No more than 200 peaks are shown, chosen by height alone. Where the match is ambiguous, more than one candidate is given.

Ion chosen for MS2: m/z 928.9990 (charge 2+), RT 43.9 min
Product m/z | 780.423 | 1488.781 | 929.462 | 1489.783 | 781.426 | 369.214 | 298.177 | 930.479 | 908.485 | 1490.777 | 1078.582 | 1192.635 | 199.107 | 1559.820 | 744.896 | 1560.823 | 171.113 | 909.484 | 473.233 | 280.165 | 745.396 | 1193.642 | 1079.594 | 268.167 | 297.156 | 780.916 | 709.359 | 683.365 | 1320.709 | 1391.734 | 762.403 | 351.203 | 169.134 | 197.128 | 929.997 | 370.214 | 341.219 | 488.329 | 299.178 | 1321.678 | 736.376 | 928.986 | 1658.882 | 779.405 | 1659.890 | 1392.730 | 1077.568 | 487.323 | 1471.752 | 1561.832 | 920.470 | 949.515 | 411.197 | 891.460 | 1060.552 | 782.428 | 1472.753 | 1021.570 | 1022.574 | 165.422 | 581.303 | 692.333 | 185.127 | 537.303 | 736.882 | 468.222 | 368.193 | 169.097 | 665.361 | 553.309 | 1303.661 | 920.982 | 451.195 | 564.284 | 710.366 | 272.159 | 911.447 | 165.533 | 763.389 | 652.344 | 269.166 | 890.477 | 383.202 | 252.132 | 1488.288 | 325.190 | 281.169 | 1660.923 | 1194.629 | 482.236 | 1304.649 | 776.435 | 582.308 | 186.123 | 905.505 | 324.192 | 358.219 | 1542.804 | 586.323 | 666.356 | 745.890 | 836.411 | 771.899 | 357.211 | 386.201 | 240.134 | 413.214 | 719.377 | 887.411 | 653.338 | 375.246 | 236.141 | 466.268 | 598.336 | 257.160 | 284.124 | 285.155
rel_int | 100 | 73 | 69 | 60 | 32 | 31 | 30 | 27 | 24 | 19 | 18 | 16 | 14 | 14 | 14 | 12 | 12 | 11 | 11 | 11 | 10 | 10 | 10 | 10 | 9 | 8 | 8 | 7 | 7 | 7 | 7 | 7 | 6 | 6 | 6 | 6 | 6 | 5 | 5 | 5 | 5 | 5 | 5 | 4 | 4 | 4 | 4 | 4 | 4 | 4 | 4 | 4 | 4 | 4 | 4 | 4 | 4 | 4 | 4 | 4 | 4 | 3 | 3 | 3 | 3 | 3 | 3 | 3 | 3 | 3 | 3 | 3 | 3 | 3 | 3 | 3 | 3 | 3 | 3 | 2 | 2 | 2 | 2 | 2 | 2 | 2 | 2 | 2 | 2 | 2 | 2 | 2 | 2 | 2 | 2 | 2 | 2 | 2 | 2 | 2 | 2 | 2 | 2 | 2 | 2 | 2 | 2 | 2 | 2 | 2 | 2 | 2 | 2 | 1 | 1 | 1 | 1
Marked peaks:
mz,ion
185.127,y(1) +R(+10)
272.159,y(2) +S
386.201,y(3) +N
473.233,y(4) +S
586.323,y(5) +I
683.365,y(6) +P
780.423,y(7) +P
908.485,y(8) +Q
1021.570,y(9) +I
1078.582,y(10) +G
1192.635,y(11) +N
1320.709,y(12) +Q
1391.734,y(13) +A
1488.781,y(14) +P
744.896,y(14)++
1559.820,y(15) +A
1658.882,y(16) +V
199.107,b(2) +TP
298.177,b(3) +V
369.214,b(4) +A
466.268,b(5) +P
537.303,b(6) +A
665.361,b(7) +Q
779.405,b(8) +N
949.515,b(10) +GI
1077.568,b(11) +Q
368.193,y(3)-H2O
666.356,y(6)-NH3
762.403,y(7)-H2O
763.389,y(7)-NH3
890.477,y(8)-H2O
891.460,y(8)-NH3
1303.661,y(12)-NH3
652.344,y(12)-NH3++
1471.752,y(14)-NH3
736.376,y(14)-NH3++
1542.804,y(15)-NH3
771.899,y(15)-NH3++
280.165,b(3)-H2O
351.203,b(4)-H2O
1060.552,b(11)-NH3
171.113,a(2)
341.219,a(4)
920.470,p-NH3++
169.097,internal-AP
169.134,internal-PV-CO
197.128,internal-PV
240.134,internal-APA
268.167,internal-PVA
285.155,internal-NGI
297.156,internal-PAQ
411.197,internal-PAQN
413.214,internal-QNGI
468.222,internal-PAQNG
581.303,internal-PAQNGI
281.169,b(3)-H2O 13C
299.178,b(3) 13C
370.214,b(4) 13C
582.308,internal-PAQNGI 13C
736.882,y(14)-NH3++ 13C
745.396,y(14)++ 13C
781.426,y(7) 13C
782.428,y(7) 13C2
909.484,y(8) 13C
1022.574,y(9) 13C
1079.594,y(10) 13C
1193.642,y(11) 13C
1392.730,y(13) 13C
1472.753,y(14)-NH3 13C
1489.783,y(14) 13C
1490.777,y(14) 13C2
1560.823,y(15) 13C
1561.832,y(15) 13C2
1659.890,y(16) 13C
Suggested sequence: TPVAPAQNGIQPPISNSR(+10) [near certain]
Mods: a heavy SILAC label on R18
Theoretical neutral mass: 1855.9780 Da
Mass error: +2.9 ppm
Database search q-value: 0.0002
Protein: Tubulin--tyrosine ligase (TTL, Q8NG68)
Measured neutral mass: 1855.983 Da
Residues whose order the peaks leave open: T1-P2

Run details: The sample was prepared from Homo sapiens. Experimental condition: strain: HAP1; material: cells; dose: 5 µM; time: 4 hours; extract: diGly (ubiquitin remnant) peptide enrichment. The peptides come from proteins digested with trypsin. Recorded with HCD fragmentation (instrument: Q Exactive Plus).